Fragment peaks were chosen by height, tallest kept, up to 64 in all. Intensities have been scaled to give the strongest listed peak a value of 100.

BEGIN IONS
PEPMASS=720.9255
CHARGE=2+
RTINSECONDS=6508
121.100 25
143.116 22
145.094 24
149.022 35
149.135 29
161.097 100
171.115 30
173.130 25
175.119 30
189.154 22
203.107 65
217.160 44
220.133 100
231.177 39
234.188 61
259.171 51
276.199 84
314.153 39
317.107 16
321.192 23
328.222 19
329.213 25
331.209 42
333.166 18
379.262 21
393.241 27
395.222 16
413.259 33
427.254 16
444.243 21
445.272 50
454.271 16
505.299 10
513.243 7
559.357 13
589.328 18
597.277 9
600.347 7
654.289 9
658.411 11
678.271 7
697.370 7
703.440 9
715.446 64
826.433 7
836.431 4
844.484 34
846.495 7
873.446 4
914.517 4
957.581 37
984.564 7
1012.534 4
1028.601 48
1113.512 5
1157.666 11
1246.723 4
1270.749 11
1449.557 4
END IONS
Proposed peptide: VALEALEGVTIAVR (0.99)
PTMs: none; Monoisotopic mass: 1439.8348 Da; Error: +1.2 ppm; Protein: Large ribosomal subunit protein bL9 (rplI, Q8NLG1); Residues: 70-83
Ion assignments: 143.116 a2 | 171.115 b2 | 175.119 y1 | 395.222 b4-H2O | 427.254 LEAL internal | 559.357 y5 | 658.411 y6 | 715.446 y7 | 844.484 y8 | 957.581 y9 | 1028.601 y10 | 1157.666 y11 | 1270.749 y12

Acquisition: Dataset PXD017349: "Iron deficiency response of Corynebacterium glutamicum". Biological source: Corynebacterium glutamicum ATCC 13032. The sample: strain: ATCC 13032; genotype: wild type; material: cells; medium: glucose minimal medium; time: late exponential phase; treatment: regular iron; dose: 36 µM iron. Proteins were subjected to digestion with trypsin. What were the spectra measured on? TripleTOF 6600.